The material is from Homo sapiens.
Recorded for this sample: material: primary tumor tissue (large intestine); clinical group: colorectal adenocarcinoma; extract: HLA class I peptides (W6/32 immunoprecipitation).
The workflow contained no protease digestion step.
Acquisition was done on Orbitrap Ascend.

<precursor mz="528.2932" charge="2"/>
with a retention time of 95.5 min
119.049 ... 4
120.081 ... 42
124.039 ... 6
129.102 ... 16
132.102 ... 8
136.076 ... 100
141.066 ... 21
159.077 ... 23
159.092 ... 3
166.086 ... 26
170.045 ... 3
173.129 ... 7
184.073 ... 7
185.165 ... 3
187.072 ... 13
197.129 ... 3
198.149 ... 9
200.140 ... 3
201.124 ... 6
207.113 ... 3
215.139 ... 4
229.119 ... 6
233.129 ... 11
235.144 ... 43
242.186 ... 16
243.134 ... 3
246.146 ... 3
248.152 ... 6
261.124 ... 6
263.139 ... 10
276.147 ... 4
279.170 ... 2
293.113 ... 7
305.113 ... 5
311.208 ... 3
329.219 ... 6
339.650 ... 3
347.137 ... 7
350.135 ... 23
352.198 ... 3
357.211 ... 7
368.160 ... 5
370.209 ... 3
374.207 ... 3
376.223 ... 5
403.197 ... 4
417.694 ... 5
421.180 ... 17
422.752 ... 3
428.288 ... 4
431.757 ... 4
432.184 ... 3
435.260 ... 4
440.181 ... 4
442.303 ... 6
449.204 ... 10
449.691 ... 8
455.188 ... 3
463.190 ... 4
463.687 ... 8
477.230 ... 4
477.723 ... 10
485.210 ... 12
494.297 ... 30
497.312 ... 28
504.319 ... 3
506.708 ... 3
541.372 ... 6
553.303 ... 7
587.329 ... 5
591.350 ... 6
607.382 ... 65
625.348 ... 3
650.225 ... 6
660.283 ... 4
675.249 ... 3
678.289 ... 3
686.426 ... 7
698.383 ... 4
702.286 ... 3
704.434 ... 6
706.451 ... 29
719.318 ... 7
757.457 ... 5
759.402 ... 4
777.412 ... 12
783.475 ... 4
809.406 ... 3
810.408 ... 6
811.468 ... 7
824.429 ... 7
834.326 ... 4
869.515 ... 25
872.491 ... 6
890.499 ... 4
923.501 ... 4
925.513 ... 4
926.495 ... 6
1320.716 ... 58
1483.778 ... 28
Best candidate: GEYVIKSLF 80%; else GEYVLKSLF 15%
Mass alone cannot separate the I and L versions.
Interpreted peaks (top candidate): 166.086 is y1, 279.170 is y2, 494.297 is y4, 607.382 is y5, 706.451 is y6, 869.515 is y7, 435.260 is y7^2, 187.072 is b2, 350.135 is b3, 449.204 is b4, 777.412 is b7, 890.499 is b8, 759.402 is b7-18, 872.491 is b8-18, 159.077 is a2, 173.129 is internal SL-28, 201.124 is internal SL, 235.144 is internal YV-28, 242.186 is internal IK, 263.139 is internal YV, 293.113 is internal EY, 311.208 is internal IKS-18, 329.219 is internal IKS, 376.223 is internal YVI, 428.288 is internal VIKS, 442.303 is internal IKSL, 504.319 is internal YVIK, 120.081 is imm(F), 136.076 is imm(Y)
Further peaks fit a co-eluting peptide: GEIERLINL, charge 2, m/z 528.81; its peaks: 132.102 is y1, 246.146 is y2, 698.383 is b6, 757.457 is y6, 811.468 is b7, 925.513 is b8